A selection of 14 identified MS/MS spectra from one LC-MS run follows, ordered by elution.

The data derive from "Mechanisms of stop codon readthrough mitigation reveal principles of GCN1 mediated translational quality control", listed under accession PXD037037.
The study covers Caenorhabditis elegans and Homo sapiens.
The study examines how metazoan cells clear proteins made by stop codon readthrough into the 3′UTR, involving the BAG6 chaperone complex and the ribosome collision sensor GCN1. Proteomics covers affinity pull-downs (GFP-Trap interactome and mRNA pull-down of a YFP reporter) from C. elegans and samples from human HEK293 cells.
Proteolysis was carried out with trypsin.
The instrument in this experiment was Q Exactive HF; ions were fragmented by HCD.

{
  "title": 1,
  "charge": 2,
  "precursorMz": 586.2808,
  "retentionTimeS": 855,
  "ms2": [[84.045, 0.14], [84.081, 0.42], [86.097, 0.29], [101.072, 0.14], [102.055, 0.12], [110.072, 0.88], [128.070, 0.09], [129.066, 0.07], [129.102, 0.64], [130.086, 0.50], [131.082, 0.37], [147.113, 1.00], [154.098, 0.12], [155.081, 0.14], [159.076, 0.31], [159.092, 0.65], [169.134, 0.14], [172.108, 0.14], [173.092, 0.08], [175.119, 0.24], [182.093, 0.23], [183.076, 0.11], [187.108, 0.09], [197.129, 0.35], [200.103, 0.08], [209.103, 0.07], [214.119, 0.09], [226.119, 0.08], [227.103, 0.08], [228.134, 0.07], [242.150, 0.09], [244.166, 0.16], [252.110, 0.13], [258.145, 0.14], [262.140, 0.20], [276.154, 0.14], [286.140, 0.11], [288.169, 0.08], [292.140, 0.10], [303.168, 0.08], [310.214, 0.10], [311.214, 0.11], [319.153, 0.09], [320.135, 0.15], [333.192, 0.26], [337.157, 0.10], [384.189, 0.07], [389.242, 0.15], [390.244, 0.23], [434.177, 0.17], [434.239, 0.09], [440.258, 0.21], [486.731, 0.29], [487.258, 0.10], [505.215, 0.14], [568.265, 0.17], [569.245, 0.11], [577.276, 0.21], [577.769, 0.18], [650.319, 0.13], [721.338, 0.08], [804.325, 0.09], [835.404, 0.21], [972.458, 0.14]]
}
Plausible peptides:
  QAHNASETWK [almost certain, 99%]
Explained peaks:
84.045  immonium E-H2O
84.081  immonium K-NH3
101.072  a1
102.055  immonium E
110.072  immonium H
129.102  y1-H2O
130.086  y1-NH3
131.082  int AS-CO
147.113  y1
159.076  int AS
159.092  immonium W
172.108  a2
182.093  b2-H2O
183.076  b2-NH3
200.103  b2
209.103  int AH
252.110  int HN
319.153  b3-H2O
320.135  b3-NH3
333.192  y2
337.157  b3
434.177  b4-NH3
434.239  y3
486.731  y8 2+
505.215  b5-NH3
577.276  precursor-H2O 2+
577.769  precursor-NH3 2+
650.319  y5
721.338  y6
835.404  y7
972.458  y8

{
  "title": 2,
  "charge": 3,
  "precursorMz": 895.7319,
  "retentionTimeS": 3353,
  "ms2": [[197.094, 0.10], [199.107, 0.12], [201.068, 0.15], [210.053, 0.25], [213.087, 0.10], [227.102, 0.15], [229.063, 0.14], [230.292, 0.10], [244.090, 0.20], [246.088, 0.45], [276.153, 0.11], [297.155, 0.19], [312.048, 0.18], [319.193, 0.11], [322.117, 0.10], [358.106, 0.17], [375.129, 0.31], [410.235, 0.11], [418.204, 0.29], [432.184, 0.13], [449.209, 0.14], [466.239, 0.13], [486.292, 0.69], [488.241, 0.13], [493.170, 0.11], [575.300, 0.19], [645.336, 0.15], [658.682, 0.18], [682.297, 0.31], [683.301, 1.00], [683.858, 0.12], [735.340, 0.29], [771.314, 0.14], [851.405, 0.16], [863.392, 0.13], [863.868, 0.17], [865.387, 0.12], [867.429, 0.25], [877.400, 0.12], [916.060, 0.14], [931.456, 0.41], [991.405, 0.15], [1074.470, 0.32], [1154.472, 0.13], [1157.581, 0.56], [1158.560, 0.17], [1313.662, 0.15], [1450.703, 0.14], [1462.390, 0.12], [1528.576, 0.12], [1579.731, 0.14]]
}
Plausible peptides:
  MNEYGTSGEHEHGVPEPVEGTETAK [highly likely, 90%]
Explained peaks:
229.063  b2-NH3
246.088  b2
319.193  y3
358.106  b3-NH3
375.129  b3
466.239  y9 2+
735.340  y7
931.456  y9
1074.470  y21 2+
1157.581  y11
1313.662  y13
1450.703  y14
1528.576  b14
1579.731  y15

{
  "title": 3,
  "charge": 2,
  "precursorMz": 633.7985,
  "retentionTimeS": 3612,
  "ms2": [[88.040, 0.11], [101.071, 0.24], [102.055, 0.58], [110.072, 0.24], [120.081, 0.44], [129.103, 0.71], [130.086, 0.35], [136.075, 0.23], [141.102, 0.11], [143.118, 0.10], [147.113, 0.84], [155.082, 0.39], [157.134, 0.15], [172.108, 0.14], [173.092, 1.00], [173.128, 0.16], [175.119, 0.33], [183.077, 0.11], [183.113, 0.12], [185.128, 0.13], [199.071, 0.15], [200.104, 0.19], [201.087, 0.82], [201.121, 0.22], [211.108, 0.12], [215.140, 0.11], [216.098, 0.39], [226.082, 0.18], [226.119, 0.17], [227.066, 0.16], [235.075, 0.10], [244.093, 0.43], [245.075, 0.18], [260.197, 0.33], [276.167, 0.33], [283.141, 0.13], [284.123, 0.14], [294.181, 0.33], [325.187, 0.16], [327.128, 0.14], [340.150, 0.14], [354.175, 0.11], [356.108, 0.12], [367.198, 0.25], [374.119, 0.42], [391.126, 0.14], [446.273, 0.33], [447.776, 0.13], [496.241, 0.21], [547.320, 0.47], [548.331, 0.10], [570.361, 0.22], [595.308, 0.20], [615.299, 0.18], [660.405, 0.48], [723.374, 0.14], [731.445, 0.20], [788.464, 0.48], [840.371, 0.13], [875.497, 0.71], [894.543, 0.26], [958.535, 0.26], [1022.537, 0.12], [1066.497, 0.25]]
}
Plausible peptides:
  AEDDLQVEGYK [almost certain, 99%]
Explained peaks:
88.040  immonium D
101.071  immonium Q
102.055  immonium E
129.103  y1-H2O
130.086  y1-NH3
136.075  immonium Y
147.113  y1
173.092  a2
183.077  b2-H2O
201.087  b2
367.198  y3
496.241  y4
595.308  y5
723.374  y6
1066.497  y9
Probably co-isolated: NEM[Oxidation]SGALTGLTR/2 at m/z 633.31, with y1 175.119, b2 244.093, y2 276.167, b3 391.126, y4 446.273, y5 547.320, y6 660.405, y7 731.445, y8 788.464, y9 875.497, y10 1022.537

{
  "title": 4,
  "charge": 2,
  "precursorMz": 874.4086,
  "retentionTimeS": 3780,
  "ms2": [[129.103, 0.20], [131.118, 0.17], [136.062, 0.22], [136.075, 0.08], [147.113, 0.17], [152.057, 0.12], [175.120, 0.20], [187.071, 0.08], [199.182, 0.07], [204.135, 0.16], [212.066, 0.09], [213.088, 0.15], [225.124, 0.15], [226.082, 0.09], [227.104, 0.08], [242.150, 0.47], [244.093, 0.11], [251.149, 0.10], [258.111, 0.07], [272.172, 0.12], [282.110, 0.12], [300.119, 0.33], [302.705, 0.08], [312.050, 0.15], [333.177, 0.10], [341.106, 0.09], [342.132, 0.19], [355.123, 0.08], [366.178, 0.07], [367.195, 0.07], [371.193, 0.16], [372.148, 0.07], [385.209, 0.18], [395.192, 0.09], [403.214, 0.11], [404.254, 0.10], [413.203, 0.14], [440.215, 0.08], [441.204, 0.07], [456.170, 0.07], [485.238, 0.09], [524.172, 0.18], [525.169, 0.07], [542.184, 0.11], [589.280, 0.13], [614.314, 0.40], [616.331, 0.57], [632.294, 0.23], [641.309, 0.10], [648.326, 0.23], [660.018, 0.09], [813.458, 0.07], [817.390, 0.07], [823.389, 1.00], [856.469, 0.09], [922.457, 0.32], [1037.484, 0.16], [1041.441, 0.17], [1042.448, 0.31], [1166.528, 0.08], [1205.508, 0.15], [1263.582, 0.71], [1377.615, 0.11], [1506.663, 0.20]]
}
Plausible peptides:
  LQENPEDVPHGEMPR [almost certain, 99%]
Explained peaks:
175.120  y1
225.124  b2-NH3
242.150  b2
272.172  y2
342.132  int PED
371.193  b3
403.214  y3
456.170  int NPED
485.238  b4
589.280  y5
632.294  y11 2+
823.389  y7
922.457  y8
1037.484  y9
1166.528  y10
1263.582  y11
1377.615  y12
1506.663  y13

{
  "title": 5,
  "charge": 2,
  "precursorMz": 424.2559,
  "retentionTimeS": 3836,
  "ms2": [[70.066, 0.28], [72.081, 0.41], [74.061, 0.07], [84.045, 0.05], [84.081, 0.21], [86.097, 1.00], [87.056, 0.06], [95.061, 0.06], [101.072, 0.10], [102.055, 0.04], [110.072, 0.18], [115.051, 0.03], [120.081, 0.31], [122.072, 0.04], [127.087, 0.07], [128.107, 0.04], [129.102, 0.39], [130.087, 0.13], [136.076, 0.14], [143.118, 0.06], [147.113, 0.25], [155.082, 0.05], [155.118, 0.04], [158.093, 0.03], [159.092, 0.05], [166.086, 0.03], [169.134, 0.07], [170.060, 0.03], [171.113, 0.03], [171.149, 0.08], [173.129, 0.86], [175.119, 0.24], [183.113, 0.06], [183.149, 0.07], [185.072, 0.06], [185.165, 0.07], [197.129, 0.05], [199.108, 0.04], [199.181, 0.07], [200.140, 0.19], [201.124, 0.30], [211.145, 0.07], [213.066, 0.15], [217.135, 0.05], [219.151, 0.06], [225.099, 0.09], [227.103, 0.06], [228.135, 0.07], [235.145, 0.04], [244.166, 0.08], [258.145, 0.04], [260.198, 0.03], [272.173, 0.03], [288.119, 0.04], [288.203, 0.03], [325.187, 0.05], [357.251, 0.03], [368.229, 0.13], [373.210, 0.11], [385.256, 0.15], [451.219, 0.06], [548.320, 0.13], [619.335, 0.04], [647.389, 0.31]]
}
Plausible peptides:
  TVVYPLR [almost certain, 99%]
Explained peaks:
70.066  immonium P
72.081  immonium V
74.061  a1
86.097  immonium L/I
136.076  immonium Y
158.093  y1-NH3
173.129  a2
175.119  y1
183.113  b2-H2O
183.149  int PL-CO
201.124  b2
211.145  int PL
288.203  y2
368.229  y3-NH3
385.256  y3
548.320  y4
647.389  y5

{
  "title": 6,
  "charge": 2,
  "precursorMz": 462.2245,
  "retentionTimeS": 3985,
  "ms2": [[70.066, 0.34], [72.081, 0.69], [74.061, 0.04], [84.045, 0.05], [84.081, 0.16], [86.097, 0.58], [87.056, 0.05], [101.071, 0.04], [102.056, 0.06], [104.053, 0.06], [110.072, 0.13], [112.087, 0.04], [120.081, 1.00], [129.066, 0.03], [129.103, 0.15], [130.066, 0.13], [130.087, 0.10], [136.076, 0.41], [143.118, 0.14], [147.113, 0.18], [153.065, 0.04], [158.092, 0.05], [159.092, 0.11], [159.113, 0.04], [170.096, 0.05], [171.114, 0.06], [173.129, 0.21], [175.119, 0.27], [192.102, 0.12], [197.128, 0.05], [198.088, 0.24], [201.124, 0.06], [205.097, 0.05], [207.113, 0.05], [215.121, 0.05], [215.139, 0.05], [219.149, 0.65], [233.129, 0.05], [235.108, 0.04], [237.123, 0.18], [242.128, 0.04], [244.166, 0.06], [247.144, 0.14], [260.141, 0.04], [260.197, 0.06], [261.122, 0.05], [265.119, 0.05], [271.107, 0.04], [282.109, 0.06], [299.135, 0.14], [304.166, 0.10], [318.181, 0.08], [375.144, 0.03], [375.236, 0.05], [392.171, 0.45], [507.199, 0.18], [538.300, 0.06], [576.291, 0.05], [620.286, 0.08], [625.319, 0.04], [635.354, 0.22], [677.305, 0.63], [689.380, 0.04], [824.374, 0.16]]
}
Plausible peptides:
  VFGIDGC[Carbamidomethyl]R [almost certain, 99%]
Explained peaks:
72.081  immonium V
86.097  immonium L/I
112.087  immonium R-NH3
120.081  immonium F
143.118  int GI-CO
158.092  y1-NH3
171.114  int GI
175.119  y1
205.097  int FG
219.149  a2
247.144  b2
304.166  b3
318.181  int FGI
375.144  y3-NH3
392.171  y3
507.199  y4
620.286  y5
677.305  y6
824.374  y7

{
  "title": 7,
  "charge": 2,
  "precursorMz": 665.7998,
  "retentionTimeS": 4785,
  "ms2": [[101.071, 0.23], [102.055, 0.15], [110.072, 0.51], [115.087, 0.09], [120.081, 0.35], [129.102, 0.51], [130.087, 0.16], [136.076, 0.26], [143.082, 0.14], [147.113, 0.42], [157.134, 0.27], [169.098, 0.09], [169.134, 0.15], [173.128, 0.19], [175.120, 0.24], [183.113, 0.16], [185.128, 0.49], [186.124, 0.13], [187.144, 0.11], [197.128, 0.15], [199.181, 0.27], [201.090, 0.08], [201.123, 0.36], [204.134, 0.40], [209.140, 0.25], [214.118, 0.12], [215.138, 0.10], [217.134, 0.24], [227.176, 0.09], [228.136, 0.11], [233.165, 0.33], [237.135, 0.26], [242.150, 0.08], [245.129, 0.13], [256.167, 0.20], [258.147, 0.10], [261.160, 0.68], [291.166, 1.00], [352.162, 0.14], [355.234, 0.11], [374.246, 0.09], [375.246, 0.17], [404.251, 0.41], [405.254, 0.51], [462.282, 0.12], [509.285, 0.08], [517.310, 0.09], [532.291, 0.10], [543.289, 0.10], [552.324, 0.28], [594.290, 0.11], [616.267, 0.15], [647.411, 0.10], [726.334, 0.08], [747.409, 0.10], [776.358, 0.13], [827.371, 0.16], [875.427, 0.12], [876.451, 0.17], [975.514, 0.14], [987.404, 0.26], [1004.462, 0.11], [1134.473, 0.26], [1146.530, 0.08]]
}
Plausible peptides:
  VPFC[Carbamidomethyl]TMQYER [highly likely, 90%]
Explained peaks:
101.071  immonium Q
102.055  immonium E
120.081  immonium F
136.076  immonium Y
169.134  a2
175.120  y1
197.128  b2
616.267  y9 2+
827.371  y6
987.404  y7
1134.473  y8
Probably co-isolated: LAAAEVDEWQAK/2 at m/z 665.84, with y1 147.113, b2 185.128, b3 256.167, y4 532.291, y6 776.358, y7 875.427

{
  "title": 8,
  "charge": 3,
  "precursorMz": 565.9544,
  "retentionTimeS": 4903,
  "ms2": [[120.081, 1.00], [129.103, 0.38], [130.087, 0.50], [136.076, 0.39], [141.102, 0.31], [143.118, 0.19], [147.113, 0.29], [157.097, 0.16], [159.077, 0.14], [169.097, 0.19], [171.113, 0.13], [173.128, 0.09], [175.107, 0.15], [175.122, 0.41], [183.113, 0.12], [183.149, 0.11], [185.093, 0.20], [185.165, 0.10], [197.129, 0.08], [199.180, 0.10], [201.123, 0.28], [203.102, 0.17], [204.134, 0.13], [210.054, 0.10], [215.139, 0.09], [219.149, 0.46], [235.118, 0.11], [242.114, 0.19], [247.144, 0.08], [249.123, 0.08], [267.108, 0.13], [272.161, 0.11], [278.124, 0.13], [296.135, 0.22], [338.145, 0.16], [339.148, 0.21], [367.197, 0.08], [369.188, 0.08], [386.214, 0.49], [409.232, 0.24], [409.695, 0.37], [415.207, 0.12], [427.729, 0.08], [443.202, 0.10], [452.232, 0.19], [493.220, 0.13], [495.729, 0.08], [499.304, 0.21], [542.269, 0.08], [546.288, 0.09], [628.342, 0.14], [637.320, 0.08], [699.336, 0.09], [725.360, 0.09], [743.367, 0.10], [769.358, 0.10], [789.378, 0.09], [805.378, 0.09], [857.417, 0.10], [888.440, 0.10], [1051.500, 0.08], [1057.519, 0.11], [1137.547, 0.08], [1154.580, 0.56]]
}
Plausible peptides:
  VFSAHPSLNDELPNR [almost certain, 99%]
Explained peaks:
120.081  immonium F
175.122  y1
219.149  a2
247.144  b2
278.124  int SAH-H2O
296.135  int SAH
369.188  y3-NH3
386.214  y3
443.202  int FSAH
499.304  y4
542.269  b5
628.342  y5
637.320  y11-H2O 2+
725.360  y13 2+
743.367  y6
857.417  y7
1051.500  b10-NH3
1057.519  y9
1137.547  y10-NH3
1154.580  y10

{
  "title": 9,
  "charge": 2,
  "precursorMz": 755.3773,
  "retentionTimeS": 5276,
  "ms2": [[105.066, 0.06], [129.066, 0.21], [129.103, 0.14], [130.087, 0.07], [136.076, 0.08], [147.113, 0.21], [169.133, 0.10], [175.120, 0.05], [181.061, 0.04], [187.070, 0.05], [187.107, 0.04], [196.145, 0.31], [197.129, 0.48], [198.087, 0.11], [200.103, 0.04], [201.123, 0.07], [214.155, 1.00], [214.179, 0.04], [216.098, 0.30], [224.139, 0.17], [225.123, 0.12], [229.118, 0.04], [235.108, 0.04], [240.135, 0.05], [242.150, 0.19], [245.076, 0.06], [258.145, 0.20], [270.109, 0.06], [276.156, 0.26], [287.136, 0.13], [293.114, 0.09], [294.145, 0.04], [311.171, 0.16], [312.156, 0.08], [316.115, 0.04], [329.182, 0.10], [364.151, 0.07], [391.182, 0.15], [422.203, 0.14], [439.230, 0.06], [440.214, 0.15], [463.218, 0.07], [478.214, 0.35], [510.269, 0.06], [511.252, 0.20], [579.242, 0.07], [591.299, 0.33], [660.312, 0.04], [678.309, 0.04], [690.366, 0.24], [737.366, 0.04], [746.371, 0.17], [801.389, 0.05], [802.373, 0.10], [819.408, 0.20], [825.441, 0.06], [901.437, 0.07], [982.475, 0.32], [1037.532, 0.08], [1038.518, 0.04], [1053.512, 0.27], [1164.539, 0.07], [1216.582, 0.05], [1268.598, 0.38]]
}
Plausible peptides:
  QISQAYEVLSDEK [almost certain, 99%]
Explained peaks:
129.103  y1-H2O
130.087  y1-NH3
136.076  immonium Y
147.113  y1
198.087  int SQ-H2O
200.103  int QA
201.123  int IS
214.155  a2
216.098  int SQ
224.139  b2-H2O
225.123  b2-NH3
229.118  int EV
235.108  int AY
242.150  b2
245.076  int DE
258.145  y2-H2O
276.156  y2
287.136  int SQA
293.114  int YE
311.171  b3-H2O
312.156  b3-NH3
329.182  b3
364.151  int AYE
391.182  y3
439.230  b4-H2O
440.214  b4-NH3
463.218  int AYEV
478.214  y4
510.269  b5-H2O
511.252  b5-NH3
591.299  y5
690.366  y6
746.371  precursor-H2O 2+
802.373  b7-H2O
819.408  y7
901.437  b8-H2O
982.475  y8
1053.512  y9
1164.539  y10-NH3
1216.582  b11-H2O
1268.598  y11

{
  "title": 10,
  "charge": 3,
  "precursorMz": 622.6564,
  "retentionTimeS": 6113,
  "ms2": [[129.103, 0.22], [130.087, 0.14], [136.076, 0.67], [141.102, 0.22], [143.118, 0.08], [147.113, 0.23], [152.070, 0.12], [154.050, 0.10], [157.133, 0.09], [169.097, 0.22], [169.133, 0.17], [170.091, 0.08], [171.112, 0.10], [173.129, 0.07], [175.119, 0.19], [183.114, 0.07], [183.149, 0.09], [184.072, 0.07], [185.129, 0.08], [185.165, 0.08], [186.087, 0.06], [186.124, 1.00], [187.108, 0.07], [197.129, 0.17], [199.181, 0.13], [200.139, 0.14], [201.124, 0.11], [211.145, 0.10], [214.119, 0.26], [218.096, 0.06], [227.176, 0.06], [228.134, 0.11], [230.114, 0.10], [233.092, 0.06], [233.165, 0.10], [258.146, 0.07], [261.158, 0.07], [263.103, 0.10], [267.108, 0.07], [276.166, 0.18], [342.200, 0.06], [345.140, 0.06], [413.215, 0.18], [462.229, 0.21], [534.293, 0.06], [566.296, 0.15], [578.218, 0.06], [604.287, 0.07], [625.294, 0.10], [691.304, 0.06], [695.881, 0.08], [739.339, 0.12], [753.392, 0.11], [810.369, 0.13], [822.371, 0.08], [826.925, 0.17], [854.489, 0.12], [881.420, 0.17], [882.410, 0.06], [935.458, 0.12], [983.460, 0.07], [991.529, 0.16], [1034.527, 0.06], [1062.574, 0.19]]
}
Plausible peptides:
  NVFDTQVAHSLLQHEK [almost certain, 99%]
Explained peaks:
129.103  y1-H2O
130.087  y1-NH3
147.113  y1
186.124  a2
214.119  b2
258.146  y2-H2O
345.140  int DTQ
413.215  y3
695.881  y12 2+
753.392  y13 2+
826.925  y14 2+
991.529  y8
1062.574  y9

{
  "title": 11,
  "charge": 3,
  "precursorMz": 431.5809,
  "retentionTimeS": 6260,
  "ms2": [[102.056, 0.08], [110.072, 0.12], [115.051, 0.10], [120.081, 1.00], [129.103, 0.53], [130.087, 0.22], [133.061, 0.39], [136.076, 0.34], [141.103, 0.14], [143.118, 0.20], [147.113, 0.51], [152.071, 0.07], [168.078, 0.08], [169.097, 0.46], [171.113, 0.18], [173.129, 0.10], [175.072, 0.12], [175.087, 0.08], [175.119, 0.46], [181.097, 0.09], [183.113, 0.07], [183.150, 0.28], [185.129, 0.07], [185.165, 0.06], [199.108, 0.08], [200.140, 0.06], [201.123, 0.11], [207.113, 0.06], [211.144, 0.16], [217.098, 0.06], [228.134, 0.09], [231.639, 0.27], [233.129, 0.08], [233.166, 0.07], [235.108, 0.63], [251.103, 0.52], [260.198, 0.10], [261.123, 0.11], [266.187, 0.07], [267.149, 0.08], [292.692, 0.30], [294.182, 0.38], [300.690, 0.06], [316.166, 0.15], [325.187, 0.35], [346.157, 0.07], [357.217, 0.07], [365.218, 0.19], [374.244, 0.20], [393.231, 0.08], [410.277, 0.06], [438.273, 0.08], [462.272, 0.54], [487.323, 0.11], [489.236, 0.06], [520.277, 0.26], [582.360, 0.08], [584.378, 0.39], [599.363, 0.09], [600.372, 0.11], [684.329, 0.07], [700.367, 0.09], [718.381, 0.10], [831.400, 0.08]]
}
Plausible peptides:
  KYEVPTIPAFK [almost certain, 99%]
Explained peaks:
102.056  immonium E
120.081  immonium F
129.103  y1-H2O
130.087  y1-NH3
136.076  immonium Y
147.113  y1
183.113  y3 2+
231.639  y4 2+
294.182  y2
316.166  int PAF
365.218  y3
462.272  y4
489.236  int YEVP
520.277  b4
700.367  b6-H2O
718.381  b6

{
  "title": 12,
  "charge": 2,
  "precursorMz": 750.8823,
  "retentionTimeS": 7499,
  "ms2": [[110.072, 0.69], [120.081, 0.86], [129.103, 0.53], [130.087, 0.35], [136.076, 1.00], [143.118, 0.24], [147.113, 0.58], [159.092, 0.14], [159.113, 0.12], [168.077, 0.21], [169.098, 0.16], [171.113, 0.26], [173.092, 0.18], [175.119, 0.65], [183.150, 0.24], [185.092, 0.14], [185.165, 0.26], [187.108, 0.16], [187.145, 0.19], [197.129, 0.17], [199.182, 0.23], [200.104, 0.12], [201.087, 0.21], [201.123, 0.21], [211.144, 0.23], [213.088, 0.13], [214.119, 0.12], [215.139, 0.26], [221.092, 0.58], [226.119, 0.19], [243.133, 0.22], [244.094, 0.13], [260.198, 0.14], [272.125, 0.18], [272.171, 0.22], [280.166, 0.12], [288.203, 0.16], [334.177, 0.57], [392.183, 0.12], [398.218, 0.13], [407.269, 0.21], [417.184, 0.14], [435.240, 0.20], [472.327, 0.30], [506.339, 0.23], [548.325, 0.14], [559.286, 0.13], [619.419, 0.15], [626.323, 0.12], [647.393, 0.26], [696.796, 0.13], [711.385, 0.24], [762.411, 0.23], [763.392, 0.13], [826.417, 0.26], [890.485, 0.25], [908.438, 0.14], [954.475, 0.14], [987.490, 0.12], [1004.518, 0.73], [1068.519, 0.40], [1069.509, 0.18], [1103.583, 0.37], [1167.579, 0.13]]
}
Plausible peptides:
  YGIVNQDYIM[Oxidation]LR [almost certain, 99%]
Explained peaks:
136.076  immonium Y
175.119  y1
221.092  b2
288.203  y2
334.177  b3
392.183  int DYI
435.240  y3
548.325  y4
647.393  y5-CH4SO
711.385  y5
762.411  y6-CH4SO
826.417  y6
954.475  y7
1004.518  y8-CH4SO
1068.519  y8
1103.583  y9-CH4SO
1167.579  y9

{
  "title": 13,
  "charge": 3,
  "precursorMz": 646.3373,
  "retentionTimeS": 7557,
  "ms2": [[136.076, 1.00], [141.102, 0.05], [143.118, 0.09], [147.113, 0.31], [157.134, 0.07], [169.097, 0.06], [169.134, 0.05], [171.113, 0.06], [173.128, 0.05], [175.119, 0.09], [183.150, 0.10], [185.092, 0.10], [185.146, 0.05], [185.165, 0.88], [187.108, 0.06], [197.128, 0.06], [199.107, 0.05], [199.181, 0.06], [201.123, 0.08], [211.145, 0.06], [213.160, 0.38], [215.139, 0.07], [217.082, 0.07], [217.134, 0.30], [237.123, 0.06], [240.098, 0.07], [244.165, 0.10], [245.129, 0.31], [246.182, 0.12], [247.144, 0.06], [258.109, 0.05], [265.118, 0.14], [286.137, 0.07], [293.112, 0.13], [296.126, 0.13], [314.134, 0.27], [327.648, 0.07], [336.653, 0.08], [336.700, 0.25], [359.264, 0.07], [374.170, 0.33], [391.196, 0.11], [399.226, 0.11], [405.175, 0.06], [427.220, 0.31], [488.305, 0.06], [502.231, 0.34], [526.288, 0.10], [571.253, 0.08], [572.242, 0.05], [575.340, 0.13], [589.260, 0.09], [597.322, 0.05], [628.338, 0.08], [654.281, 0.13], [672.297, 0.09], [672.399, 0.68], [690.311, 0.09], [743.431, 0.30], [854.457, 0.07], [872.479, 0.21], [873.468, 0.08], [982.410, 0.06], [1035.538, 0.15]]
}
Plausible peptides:
  IVPFEQSTYEAPSEIVK [almost certain, 99%]
Explained peaks:
136.076  immonium Y
141.102  int AP-CO
147.113  y1
169.097  int AP
169.134  int VP-CO
185.092  int PS
185.165  a2
197.128  int VP
213.160  b2
217.082  int SE
217.134  int PF-CO
237.123  int TY-CO
240.098  int EQ-H2O
245.129  int PF
246.182  y2
258.109  int EQ
265.118  int TY
293.112  int YE
296.126  int PSE-H2O
314.134  int PSE
336.700  y6 2+
359.264  y3
374.170  int PFE
405.175  int FEQ
427.220  int PSEI
488.305  y4
502.231  int PFEQ
526.288  int PSEIV
575.340  y5
589.260  int PFEQS
672.399  y6
690.311  int PFEQST
743.431  y7
854.457  y8-H2O
872.479  y8
1035.538  y9

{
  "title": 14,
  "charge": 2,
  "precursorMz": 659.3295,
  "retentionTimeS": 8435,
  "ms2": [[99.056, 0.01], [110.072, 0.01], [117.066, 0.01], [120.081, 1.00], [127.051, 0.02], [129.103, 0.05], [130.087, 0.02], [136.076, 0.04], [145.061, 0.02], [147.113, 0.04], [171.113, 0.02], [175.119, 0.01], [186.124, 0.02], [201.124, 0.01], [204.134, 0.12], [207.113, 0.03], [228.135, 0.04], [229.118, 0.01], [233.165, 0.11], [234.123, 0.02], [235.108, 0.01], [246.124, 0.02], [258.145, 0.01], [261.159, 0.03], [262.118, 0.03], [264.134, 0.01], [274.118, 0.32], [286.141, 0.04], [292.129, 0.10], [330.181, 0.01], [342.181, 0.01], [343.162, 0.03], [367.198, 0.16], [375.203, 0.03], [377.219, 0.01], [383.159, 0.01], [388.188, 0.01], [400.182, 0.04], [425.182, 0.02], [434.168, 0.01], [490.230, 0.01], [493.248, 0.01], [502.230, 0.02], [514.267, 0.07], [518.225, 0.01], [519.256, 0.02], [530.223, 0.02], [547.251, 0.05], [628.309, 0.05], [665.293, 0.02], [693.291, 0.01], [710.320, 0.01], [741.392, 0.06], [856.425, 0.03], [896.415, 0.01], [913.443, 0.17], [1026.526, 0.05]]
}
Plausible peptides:
  GSFLGDLNFYGK [almost certain, 99%]
Explained peaks:
117.066  a2
120.081  immonium F
127.051  b2-H2O
129.103  y1-H2O
130.087  y1-NH3
136.076  immonium Y
145.061  b2
147.113  y1
171.113  int LG
186.124  y2-H2O
201.124  int DL-CO
204.134  y2
207.113  int SF-CO
228.135  int LN
229.118  int DL
233.165  int FL-CO
234.123  int NF-CO
235.108  int SF
261.159  int FL
262.118  int NF
264.134  a3
274.118  b3-H2O
286.141  int LGD
292.129  b3
343.162  int DLN
367.198  y3
375.203  int LNF
400.182  int GDLN
425.182  int NFY
490.230  int DLNF
514.267  y4
628.309  y5
741.392  y6
856.425  y7
896.415  y8-NH3
913.443  y8
1026.526  y9